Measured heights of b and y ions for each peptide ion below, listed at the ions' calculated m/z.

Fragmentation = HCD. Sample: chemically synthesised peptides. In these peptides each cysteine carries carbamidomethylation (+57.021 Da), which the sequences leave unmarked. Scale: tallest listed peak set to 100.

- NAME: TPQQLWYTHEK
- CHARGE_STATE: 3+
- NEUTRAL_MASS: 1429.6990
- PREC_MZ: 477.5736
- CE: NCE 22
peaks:
(147.113, 8) <y1>
(199.108, 24) <b2>
(257.635, 12) <y4^2+>
(276.155, 8) <y2>
(327.166, 8) <b3>
(339.166, 36) <y5^2+>
(413.214, 16) <y3>
(432.206, 28) <y6^2+>
(455.225, 40) <b4>
(488.748, 8) <y7^2+>
(514.262, 72) <y4>
(552.777, 12) <y8^2+>
(568.309, 76) <b5>
(578.283, 4) <b9^2+>
(616.807, 40) <y9^2+>
(642.804, 12) <b10^2+>
(665.333, 80) <y10^2+>
(677.325, 100) <y5>
(754.388, 20) <b6>
(863.405, 20) <y6>
//

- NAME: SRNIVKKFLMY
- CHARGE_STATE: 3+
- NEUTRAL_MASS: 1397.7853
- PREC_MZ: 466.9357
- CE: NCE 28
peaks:
(182.081, 67) <y1>
(244.140, 1) <b2>
(313.122, 10) <y2>
(358.183, 7) <b3>
(413.767, 5) <b7^2+>
(415.236, 2) <y6^2+>
(471.267, 29) <b4>
(487.301, 9) <b8^2+>
(543.843, 44) <b9^2+>
(570.336, 15) <b5>
(609.363, 100) <b10^2+>
(698.431, 6) <b6>
(701.369, 3) <y5>
(826.526, 2) <b7>
(829.464, 13) <y6>
(928.532, 1) <y7>
//

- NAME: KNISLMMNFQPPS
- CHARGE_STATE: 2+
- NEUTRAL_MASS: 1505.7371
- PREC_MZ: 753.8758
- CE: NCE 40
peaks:
(106.050, 1) <y1>
(203.103, 84) <y2>
(243.145, 3) <b2>
(300.155, 100) <y3>
(344.197, 3) <b6^2+>
(356.229, 4) <b3>
(443.261, 2) <b4>
(556.345, 4) <b5>
(687.386, 5) <b6>
(818.426, 3) <b7>
(932.469, 3) <b8>
(1079.538, 1) <b9>
//

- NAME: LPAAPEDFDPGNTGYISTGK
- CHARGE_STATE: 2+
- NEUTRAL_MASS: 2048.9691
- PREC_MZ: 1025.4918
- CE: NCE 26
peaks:
(147.113, 1) <y1>
(204.134, 6) <y2>
(211.144, 8) <b2>
(282.181, 20) <b3>
(305.182, 7) <y3>
(353.218, 54) <b4>
(392.214, 27) <y4>
(450.271, 2) <b5>
(505.298, 11) <y5>
(579.314, 6) <b6>
(668.361, 3) <y6>
(694.341, 12) <b7>
(725.383, 7) <y7>
(826.430, 7) <y8>
(841.409, 8) <b8>
(849.386, 70) <y16^2+>
(884.905, 24) <y17^2+>
(920.423, 4) <y18^2+>
(940.473, 3) <y9>
(956.436, 63) <b9>
(968.950, 31) <y19^2+>
(997.495, 4) <y10>
(1094.548, 100) <y11>
(1209.575, 12) <y12>
(1224.553, 3) <b12>
(1356.643, 9) <y13>
(1471.670, 4) <y14>
(1545.686, 2) <b15>
(1658.770, 2) <b16>
(1697.765, 21) <y16>
//

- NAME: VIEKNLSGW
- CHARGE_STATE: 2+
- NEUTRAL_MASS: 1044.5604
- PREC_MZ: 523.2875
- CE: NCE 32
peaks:
(205.097, 55) <y1>
(213.160, 34) <b2>
(262.119, 53) <y2>
(342.202, 4) <b3>
(349.151, 10) <y3>
(462.235, 3) <y4>
(470.297, 3) <b4>
(473.753, 3) <y8^2+>
(576.278, 10) <y5>
(584.340, 7) <b5>
(697.424, 7) <b6>
(704.373, 30) <y6>
(784.456, 7) <b7>
(833.415, 100) <y7>
(841.478, 10) <b8>
(946.499, 21) <y8>
//

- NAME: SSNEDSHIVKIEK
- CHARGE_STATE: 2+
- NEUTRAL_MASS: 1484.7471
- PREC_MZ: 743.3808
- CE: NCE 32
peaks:
(147.113, 46) <y1>
(276.155, 63) <y2>
(389.239, 64) <y3>
(418.157, 10) <b4>
(517.334, 50) <y4>
(533.184, 12) <b5>
(616.403, 55) <y5>
(656.349, 65) <y11^2+>
(670.328, 27) <b12^2+>
(699.865, 33) <y12^2+>
(729.487, 33) <y6>
(757.275, 52) <b7>
(866.546, 28) <y7>
(870.359, 81) <b8>
(953.578, 43) <y8>
(969.427, 100) <b9>
(1068.605, 54) <y9>
(1097.522, 28) <b10>
(1197.647, 15) <y10>
(1210.606, 14) <b11>
(1339.649, 29) <b12>
//

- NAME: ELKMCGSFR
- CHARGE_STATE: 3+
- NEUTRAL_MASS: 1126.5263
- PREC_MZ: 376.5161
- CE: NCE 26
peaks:
(175.119, 15) <y1>
(205.113, 3) <y3^2+>
(313.639, 5) <y5^2+>
(322.187, 39) <y2>
(409.219, 38) <y3>
(443.207, 28) <y7^2+>
(466.241, 100) <y4>
(499.749, 3) <y8^2+>
(626.271, 27) <y5>
(757.312, 13) <y6>
//

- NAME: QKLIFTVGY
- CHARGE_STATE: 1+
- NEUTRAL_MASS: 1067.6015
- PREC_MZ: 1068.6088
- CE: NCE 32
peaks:
(182.081, 4) <y1>
(239.103, 6) <y2>
(257.161, 25) <b2>
(338.171, 10) <y3>
(370.245, 100) <b3>
(483.329, 30) <b4>
(586.287, 5) <y5>
(630.397, 16) <b5>
(731.445, 11) <b6>
(830.513, 13) <b7>
(887.535, 5) <b8>
(940.550, 1) <y8>
//

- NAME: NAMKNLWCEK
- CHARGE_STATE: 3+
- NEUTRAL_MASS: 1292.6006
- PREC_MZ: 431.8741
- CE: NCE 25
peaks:
(147.113, 27) <y1>
(186.087, 14) <b2>
(218.597, 3) <y3^2+>
(276.155, 9) <y2>
(311.636, 6) <y4^2+>
(317.128, 2) <b3>
(336.679, 2) <b6^2+>
(368.178, 7) <y5^2+>
(436.186, 100) <y3>
(445.223, 3) <b4>
(489.247, 40) <y7^2+>
(554.768, 64) <y8^2+>
(559.266, 6) <b5>
(590.286, 45) <y9^2+>
(622.265, 69) <y4>
(672.350, 5) <b6>
(735.349, 11) <y5>
(849.392, 32) <y6>
(977.487, 6) <y7>
//